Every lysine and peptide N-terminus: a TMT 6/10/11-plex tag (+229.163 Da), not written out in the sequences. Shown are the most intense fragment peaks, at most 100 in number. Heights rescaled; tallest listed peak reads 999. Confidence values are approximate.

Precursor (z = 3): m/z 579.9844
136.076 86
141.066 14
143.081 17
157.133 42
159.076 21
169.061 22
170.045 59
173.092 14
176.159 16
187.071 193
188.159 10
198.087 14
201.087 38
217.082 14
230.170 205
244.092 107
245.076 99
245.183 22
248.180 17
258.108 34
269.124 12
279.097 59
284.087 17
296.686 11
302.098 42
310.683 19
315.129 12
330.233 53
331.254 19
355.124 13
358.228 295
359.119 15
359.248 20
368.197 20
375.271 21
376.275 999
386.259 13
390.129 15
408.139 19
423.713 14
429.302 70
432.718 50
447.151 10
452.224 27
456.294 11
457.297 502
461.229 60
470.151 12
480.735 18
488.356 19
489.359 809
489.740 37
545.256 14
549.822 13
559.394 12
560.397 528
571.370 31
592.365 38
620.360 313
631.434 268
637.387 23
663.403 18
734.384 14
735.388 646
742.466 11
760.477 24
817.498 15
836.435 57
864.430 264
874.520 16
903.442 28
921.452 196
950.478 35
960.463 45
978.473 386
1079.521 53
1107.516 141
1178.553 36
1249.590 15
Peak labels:
m/z 376.275: y1+
m/z 489.359: y2+
m/z 245.183: y2++
m/z 560.397: y3+
m/z 631.434: y4+
m/z 760.477: y5+
m/z 817.498: y6+
m/z 874.520: y7+
m/z 358.228: b1+
m/z 457.297: b2+
m/z 620.360: b3+
m/z 735.388: b4+
m/z 864.430: b5+
m/z 921.452: b6+
m/z 978.473: b7+
m/z 1107.516: b8+
m/z 1178.553: b9+
m/z 1249.590: b10+
m/z 359.248: y1-NH3+
m/z 742.466: y5-H2O+
m/z 903.442: b6-H2O+
m/z 960.463: b7-H2O+
m/z 330.233: a1+
m/z 429.302: a2+
m/z 592.365: a3+
m/z 836.435: a5+
m/z 950.478: a7+
m/z 1079.521: a8+
m/z 143.081: internal-AA
m/z 159.076: internal-EG-CO
m/z 169.061: internal-EG-H2O
m/z 173.092: internal-EA-CO
m/z 187.071: internal-EG
m/z 201.087: internal-EA
m/z 217.082: internal-DE-CO
m/z 244.092: internal-EGG
m/z 245.076: internal-DE
m/z 258.108: internal-GEA
m/z 279.097: internal-YD
m/z 284.087: internal-DEG-H2O
m/z 302.098: internal-DEG
m/z 315.129: internal-GGEA
m/z 359.119: internal-DEGG
m/z 390.129: internal-YDE-H2O
m/z 408.139: internal-YDE
m/z 136.076: imm Y
m/z 230.170: whole tag
Sequences that fit:
#1 QVYDEGGEAAIK: 99%
Formula: C71[13C]8H126N16[15N]2O25
Calculated monoisotopic mass: 1736.9351 Da
Precursor error: -2.1 ppm
Intensity explained: 91%
Backbone bonds with an ion: 11 of 11
Protein's organism: Drosophila melanogaster

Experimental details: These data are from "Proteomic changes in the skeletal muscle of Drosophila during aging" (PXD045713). In terms of species, the sample is from Drosophila melanogaster. Sample conditions: run type: fraction series; strain: w1118; material: thorax (skeletal muscle), male; mixed conditions: age 1 week and 8 weeks; fraction: 4. Proteolysis: trypsin. Spectra from Orbitrap Fusion, fragmentation method HCD.